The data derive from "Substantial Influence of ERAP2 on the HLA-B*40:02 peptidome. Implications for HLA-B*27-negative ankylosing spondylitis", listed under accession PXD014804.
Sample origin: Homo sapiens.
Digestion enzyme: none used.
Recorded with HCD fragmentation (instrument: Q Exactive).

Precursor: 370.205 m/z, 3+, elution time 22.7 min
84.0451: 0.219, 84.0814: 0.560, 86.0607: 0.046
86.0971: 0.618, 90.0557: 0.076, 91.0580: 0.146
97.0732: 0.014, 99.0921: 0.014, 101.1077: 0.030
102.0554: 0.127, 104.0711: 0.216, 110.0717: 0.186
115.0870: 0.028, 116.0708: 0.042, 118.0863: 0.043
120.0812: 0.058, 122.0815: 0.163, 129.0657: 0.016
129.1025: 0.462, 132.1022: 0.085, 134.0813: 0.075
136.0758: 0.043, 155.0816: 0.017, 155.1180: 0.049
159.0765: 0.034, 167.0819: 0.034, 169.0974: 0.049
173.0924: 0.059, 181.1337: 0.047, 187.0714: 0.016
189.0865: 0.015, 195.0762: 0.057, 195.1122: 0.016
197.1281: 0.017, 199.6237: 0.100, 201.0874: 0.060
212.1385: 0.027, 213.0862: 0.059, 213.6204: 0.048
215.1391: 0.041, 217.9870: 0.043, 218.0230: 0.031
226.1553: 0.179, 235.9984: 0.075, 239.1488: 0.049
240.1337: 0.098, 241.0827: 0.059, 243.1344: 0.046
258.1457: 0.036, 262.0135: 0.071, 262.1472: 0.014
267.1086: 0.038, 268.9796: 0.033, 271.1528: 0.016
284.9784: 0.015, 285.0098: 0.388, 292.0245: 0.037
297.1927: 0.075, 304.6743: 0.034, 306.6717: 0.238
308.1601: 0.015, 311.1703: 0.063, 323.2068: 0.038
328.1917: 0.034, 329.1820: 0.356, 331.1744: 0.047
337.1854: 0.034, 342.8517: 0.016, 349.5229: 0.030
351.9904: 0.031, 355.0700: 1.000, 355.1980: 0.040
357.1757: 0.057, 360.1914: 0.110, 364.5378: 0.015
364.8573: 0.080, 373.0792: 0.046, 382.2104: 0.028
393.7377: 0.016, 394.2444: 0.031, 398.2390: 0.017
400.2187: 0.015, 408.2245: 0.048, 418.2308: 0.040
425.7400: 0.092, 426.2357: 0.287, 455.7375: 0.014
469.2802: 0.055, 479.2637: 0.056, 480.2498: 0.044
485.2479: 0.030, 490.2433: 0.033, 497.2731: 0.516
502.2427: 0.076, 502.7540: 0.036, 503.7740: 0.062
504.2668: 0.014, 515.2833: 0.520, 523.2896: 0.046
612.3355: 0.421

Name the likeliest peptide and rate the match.
KEAPAPPKAEA
Confidence: 99%

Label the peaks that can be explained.
90.06: y1 | 418.23: y4 | 515.28: y5 | 612.34: y6 | 306.67: y6(2+) | 258.15: b2 | 329.18: b3 | 426.24: b4 | 213.62: b4(2+) | 497.27: b5 | 201.09: y2-H2O | 400.22: y4-H2O | 240.13: b2-H2O | 311.17: b3-H2O | 408.22: b4-H2O | 479.26: b5-H2O | 480.25: b5-NH3 | 337.19: b7-H2O(2+) | 101.11: a1 | 398.24: a4 | 469.28: a5 | 297.19: internal PKA | 323.21: internal PPK | 394.24: internal APPK | 523.29: internal PPKAE | 84.05: imm(E-H2O) | 84.08: imm(K-NH3) | 102.06: imm(E)

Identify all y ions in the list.
y1, y4, y5 and y6.

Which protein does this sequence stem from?
Large ribosomal subunit protein uL23 (RPL23A, P62750), residues 7 to 17.

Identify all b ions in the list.
b2, b3, b4 and b5.

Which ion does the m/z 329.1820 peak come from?
You are looking at b3 at m/z 329.1820, which corresponds to the first 3 residues (KEA), charge 1+.